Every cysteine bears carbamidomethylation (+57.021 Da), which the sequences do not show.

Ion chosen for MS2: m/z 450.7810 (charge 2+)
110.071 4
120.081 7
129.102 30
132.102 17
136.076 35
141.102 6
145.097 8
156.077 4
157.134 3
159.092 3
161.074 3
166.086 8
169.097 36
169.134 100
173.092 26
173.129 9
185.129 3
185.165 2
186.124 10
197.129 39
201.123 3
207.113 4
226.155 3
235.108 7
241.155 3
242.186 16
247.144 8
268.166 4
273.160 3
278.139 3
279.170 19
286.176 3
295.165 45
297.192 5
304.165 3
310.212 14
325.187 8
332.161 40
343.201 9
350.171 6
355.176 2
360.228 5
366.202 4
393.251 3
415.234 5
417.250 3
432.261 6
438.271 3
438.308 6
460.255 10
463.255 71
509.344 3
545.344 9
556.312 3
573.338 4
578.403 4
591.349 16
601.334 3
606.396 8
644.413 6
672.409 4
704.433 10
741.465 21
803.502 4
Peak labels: 132.102 = y1, 295.165 = y2, 366.202 = y3, 463.255 = y4, 591.349 = y5, 704.433 = y6, 803.502 = y7, 197.129 = b2, 310.212 = b3, 438.308 = b4, 606.396 = b6, 169.134 = a2, 578.403 = a6, 141.102 = internal-PA-CO, 169.097 = internal-PA, 207.113 = internal-AY-CO, 226.155 = internal-KP, 235.108 = internal-AY, 242.186 = internal-LK, 297.192 = internal-KPA, 332.161 = internal-PAY, 460.255 = internal-KPAY, 136.076 = immonium Y
Top candidate: PVLKPAYL
Certainty: 0.99
Mods: none
Elemental formula: C45H73N9O10
Precursor error: -0.7 ppm
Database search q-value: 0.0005
Neutral mass: 899.547 Da
Residues whose order the peaks leave open: none

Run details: Sampled organism(s): Caenorhabditis elegans. Experimental condition: strain: syp-4::ha(ie29); gfp::cosa-1(meIs8); genotype: HA-tagged SYP-4, GFP-tagged COSA-1; material: meiotic nuclei from germline; time: young adult (48 hours after L1); medium: peptone-enriched nematode growth medium with E. coli OP50; treatment: bait: anti-HA antibody (SYP-4::HA); extract: anti-HA immunoprecipitation, in-gel digestion. Protein digestion was performed with chymotrypsin.